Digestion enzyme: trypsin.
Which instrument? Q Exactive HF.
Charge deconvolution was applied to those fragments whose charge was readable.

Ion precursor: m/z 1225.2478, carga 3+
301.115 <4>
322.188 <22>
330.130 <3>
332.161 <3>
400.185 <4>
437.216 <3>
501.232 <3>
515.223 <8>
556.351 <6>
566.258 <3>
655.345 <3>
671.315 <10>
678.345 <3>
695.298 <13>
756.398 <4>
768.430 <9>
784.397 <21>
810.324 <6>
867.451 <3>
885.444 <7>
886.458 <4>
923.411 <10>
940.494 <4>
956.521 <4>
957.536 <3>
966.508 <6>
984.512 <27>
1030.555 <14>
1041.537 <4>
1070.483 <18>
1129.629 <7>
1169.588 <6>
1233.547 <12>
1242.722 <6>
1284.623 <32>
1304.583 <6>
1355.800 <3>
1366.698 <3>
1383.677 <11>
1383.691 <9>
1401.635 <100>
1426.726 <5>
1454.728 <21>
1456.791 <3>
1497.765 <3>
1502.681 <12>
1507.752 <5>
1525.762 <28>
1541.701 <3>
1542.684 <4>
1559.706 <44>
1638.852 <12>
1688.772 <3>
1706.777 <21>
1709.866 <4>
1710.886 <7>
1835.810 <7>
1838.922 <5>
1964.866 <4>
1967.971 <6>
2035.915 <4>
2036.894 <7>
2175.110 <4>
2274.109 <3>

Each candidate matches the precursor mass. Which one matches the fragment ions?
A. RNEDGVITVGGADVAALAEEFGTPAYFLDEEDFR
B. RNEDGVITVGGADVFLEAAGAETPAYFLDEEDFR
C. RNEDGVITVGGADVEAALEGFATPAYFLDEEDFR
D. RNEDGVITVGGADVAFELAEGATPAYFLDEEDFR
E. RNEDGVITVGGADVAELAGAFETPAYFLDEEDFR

Choice A, RNEDGVITVGGADVAALAEEFGTPAYFLDEEDFR.

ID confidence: 99%
Fragment annotation: y(11) at 1401.635 | y(13) at 1559.706 | b(13) at 1284.623 | b(16) at 1525.762 | b(9) at 984.512 | y(2) at 322.188 | b(7) at 784.397 | b(15) at 1454.728 | y(14) at 1706.777 | y(8) at 1070.483 | y(5) at 695.298 | y(12) at 1502.681 | b(17) at 1638.852 | y(9) at 1233.547 | y(7) at 923.411 | b(6) at 671.315 | b(14) at 1383.691 | b(4) at 515.223 | y(15) at 1835.810 | b(8) at 885.444 | b(20) at 1967.971 | b(12) at 1169.588 | y(6) at 810.324 | b(9)-H2O at 966.508 | y(10) at 1304.583 | a(15) at 1426.726 | b(19) at 1838.922 | b(16)-H2O at 1507.752 | internal GGAD at 301.115 | a(7) at 756.398 | a(9) at 956.521 | y(17) at 2035.915 | y(16) at 1964.866 | y(13)-NH3 at 1542.684 | b(10) at 1041.537 | y(3) at 437.216 | y(4) at 566.258 | a(16) at 1497.765 | y(14)-H2O at 1688.772 | y(13)-H2O at 1541.701 | internal AEE at 330.130 | internal PAY at 332.161